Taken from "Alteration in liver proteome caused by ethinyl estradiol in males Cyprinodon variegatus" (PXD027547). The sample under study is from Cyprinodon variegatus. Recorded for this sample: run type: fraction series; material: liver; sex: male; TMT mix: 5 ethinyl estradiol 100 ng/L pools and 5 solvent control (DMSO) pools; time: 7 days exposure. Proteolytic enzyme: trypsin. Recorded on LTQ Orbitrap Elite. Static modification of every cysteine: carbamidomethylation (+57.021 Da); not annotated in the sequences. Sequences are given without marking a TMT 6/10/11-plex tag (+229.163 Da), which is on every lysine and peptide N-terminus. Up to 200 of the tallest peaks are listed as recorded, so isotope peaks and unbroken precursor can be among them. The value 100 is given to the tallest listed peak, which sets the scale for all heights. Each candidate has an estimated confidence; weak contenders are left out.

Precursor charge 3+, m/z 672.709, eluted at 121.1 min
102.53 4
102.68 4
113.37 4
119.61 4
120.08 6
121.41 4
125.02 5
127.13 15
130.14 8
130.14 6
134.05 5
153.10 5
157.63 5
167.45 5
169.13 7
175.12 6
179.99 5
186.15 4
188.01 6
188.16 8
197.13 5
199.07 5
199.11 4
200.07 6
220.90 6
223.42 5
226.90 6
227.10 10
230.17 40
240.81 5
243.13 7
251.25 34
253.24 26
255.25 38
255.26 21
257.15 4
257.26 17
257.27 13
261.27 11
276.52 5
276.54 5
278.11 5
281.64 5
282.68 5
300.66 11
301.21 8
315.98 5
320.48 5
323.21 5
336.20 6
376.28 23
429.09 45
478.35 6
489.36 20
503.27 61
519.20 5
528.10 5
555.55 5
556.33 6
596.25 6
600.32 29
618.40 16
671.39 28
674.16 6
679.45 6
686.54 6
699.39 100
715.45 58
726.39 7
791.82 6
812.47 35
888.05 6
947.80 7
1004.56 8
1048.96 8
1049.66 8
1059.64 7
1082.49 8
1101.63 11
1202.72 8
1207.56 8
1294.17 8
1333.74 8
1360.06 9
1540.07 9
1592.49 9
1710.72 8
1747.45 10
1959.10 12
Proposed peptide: ASDPVILESCPEIK 99%
Chemical formula: C83[13C]8H152N18[15N]2O28S
Explained intensity: 42%
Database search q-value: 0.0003
Protein match: Pyridoxal phosphate homeostasis protein (PROSC, A0A3Q2E3Z2)
Location: 74-87
Organism: Cyprinodon variegatus
Measured neutral mass: 2015.105 Da
Explained peaks: 699.39 b5, 503.27 b3, 715.45 y4, 230.17 tag ion, 812.47 b6, 600.32 b4, 671.39 a5, 376.28 y1, 489.36 y2, 618.40 y3, 127.13 reporter, 130.14 reporter, 301.21 b1, 130.14 reporter